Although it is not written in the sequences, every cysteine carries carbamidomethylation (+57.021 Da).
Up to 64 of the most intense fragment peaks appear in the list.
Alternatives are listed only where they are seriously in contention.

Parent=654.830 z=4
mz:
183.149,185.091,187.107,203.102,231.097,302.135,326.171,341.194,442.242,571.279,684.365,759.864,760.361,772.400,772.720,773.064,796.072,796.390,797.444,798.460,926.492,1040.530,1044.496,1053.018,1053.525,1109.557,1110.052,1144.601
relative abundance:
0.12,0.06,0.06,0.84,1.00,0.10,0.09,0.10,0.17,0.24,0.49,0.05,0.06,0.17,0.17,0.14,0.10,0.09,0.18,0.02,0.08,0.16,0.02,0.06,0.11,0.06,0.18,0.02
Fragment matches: {"y3": 341.194, "y4": 442.242, "y5": 571.279, "y6": 684.365, "y7": 797.444, "y8": 926.492, "y9": 1040.530, "y18^2+": 1053.018, "y19^2+": 1109.557, "y20^3+": 772.400, "y21^3+": 796.072, "b2": 231.097, "b3": 302.135, "y2-NH3": 187.107, "y18-NH3^2+": 1044.496, "a2": 203.102, "int PLD": 326.171, "y18^2+ iso1": 1053.525}
Sequence: TEAPLDIDRLSSFMNELLETHGK
Confidence: 0.99
Competing matches: none
Modifications: none
Molecular formula: C113H182N30O39S
Calculated monoisotopic mass: 2615.2901 Da
Explained intensity: 81%
Cleavages seen: 11 of 22
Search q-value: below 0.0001
From protein: P-loop guanosine triphosphatase-dependent zinc chaperone (zinU, Q88E29)
Species: Pseudomonas putida
Measured neutral mass: 2615.291 Da
Order taken from the database: T1-E2, D6-M14, H21-K23

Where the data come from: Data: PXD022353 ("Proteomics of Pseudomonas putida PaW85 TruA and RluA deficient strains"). Source organism: Pseudomonas putida KT2440. Recorded for this sample: strain: PaW85 (KT2440 isogenic); material: whole cells; genotype: truA deletion; medium: M9 glucose + casamino acids; time: mid-log phase. Digestion: trypsin. Instrument = LTQ Orbitrap XL.